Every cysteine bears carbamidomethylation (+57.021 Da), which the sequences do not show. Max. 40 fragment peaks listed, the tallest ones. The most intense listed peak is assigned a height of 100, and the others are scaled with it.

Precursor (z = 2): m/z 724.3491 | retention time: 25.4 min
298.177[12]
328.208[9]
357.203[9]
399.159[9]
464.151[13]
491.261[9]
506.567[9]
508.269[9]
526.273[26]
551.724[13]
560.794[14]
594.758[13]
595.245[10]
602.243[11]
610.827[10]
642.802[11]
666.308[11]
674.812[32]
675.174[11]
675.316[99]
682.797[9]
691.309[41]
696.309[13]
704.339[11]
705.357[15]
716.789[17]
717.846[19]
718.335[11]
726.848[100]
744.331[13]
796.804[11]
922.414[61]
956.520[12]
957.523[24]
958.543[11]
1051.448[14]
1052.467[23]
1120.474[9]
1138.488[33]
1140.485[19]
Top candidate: VPLSEGCSQALMR
ID confidence: very likely
PTMs: only the fixed ones; Precursor error: -8.5 ppm; Share of listed intensity explained: 26%; Observed mass: 1446.684 Da
Peak labels:
y8 922.414
y10 1138.488
y12++ 674.812
b5 526.273
y6 705.357
y9 1051.448
y12-NH3++ 666.308
y10-H2O 1120.474
b5-H2O 508.269

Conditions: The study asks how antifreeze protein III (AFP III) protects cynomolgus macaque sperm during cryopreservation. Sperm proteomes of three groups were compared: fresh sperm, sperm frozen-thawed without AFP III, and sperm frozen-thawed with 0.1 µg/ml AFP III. Sample conditions: organism: Macaca fascicularis; material: sperm. Peptides were produced with trypsin as the protease. Data acquired on timsTOF Pro.